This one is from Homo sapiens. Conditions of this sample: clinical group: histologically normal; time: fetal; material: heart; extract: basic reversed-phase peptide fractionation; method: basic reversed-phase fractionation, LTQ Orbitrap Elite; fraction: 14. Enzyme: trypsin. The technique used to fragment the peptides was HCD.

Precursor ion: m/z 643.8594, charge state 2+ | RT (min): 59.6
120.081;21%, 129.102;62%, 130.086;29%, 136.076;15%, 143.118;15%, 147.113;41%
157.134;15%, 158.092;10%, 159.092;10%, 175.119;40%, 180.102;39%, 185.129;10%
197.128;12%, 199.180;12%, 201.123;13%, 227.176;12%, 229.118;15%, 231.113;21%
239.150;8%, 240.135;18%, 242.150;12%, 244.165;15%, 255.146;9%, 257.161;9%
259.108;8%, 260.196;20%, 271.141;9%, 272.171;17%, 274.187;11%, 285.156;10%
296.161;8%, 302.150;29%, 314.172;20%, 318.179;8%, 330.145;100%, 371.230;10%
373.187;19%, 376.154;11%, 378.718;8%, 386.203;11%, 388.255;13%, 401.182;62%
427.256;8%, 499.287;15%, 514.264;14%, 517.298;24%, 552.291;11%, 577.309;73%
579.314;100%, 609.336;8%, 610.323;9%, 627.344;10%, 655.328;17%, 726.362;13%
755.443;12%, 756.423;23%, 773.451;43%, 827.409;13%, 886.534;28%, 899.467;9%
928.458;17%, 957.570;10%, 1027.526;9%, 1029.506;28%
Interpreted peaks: y1 147.11, y2 260.20, y3 388.26, y4 517.30, y6 773.45, y7 886.53, y8 957.57, b2 259.11, b3 330.15, b4 401.18, b5 514.26, b8 899.47, b9 1027.53, y1-H2O 129.10, y1-NH3 130.09, y3-NH3 371.23, y4-H2O 499.29, y6-H2O 755.44, y6-NH3 756.42, y6-NH3 2+ 378.72, a2 231.11, a3 302.15, a4 373.19, int. AI-CO 157.13, int. AI 185.13, int. IQ 242.15, int. QK 257.16, int. QKE 386.20, immonium F 120.08
Proposed sequence: [Gln->pyro-Glu]-QFAAIQKEQLK - almost certain
Modified residues: cyclisation to pyroglutamate on the N-terminus | Molecular formula: C59H95N15O17 | Precursor mass error: +0.9 ppm | Intensity explained: 52%